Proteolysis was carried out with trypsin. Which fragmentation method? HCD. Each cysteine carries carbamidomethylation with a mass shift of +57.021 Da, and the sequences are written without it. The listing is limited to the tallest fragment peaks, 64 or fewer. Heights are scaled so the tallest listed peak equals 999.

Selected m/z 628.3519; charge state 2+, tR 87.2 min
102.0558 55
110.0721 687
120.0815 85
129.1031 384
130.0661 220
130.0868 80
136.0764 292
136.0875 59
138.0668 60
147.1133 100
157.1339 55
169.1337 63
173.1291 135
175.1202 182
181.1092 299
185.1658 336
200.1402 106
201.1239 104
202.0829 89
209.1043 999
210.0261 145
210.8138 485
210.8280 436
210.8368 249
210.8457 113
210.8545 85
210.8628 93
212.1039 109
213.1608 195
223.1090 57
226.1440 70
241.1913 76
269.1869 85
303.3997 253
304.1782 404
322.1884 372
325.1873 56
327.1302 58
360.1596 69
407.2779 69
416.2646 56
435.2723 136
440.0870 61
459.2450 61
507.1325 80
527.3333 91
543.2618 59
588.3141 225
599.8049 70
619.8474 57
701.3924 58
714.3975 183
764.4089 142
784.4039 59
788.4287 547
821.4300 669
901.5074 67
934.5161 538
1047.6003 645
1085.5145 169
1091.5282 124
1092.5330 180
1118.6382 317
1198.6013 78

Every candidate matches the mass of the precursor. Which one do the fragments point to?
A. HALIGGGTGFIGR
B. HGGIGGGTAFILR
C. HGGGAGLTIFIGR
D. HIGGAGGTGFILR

A.

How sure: 0.99
Fragment matches: b2 at 209.1043 | immonium H at 110.0721 | y9 at 821.4300 | y11 at 1047.6003 | y10 at 934.5161 | b3-H2O at 304.1782 | b3 at 322.1884 | y12 at 1118.6382 | a2 at 181.1092 | y1 at 175.1202 | b9 at 764.4089 | b4 at 435.2723 | immonium F at 120.0815 | a4 at 407.2779 | y10-NH3(2+) at 459.2450